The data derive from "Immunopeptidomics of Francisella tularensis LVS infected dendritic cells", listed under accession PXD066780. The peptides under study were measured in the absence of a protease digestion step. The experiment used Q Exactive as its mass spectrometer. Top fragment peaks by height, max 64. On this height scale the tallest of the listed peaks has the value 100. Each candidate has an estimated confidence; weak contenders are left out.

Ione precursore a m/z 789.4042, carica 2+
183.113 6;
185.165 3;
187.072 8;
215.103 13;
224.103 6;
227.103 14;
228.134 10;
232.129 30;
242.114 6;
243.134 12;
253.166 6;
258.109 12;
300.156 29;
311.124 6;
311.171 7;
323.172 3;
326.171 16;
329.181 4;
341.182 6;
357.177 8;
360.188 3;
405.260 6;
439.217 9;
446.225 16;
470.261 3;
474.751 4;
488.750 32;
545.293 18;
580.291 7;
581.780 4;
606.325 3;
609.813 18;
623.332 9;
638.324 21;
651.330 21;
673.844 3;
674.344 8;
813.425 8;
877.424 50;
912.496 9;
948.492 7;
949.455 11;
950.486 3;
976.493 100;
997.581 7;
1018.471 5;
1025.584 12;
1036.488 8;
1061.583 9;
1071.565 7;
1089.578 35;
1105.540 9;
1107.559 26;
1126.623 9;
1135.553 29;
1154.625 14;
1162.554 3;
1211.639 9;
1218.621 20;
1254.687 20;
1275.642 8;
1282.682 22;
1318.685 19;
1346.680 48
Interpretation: IRYM[Oxidation]APEVLEGAVN
Posterior probability: 0.99
Other candidates: none found
Mods: oxidation on M4
Theoretical neutral mass: 1576.7919 Da
Error: +1.2 ppm
Bonds covered: 8 of 13
Protein: Bone morphogenetic protein receptor type-2 (Bmpr2, O35607)
Protein positions: 380-393
Species: Mus musculus
Observed mass: 1576.794 Da
Fragment assignments: 187.072 is int EG, 215.103 is y2-17, 227.103 is int PE, 228.134 is int GAV, 232.129 is y2, 243.134 is int LE, 253.166 is b2-17, 258.109 is int EGA, 300.156 is int LEG, 326.171 is int PEV, 357.177 is int EGAV, 360.188 is y4, 405.260 is a3, 439.217 is b7(2+), 488.750 is b8(2+), 545.293 is b9(2+), 580.291 is b4, 609.813 is b10(2+), 623.332 is a5, 638.324 is b11(2+), 651.330 is b5, 673.844 is b12(2+), 813.425 is b7-64, 877.424 is b7, 912.496 is b8-64, 948.492 is a8, 976.493 is b8, 1025.584 is b9-64, 1061.583 is a9, 1071.565 is b9-18, 1089.578 is b9, 1154.625 is b10-64, 1211.639 is b11-64, 1218.621 is b10, 1275.642 is b11, 1282.682 is b12-64, 1318.685 is a12, 1346.680 is b12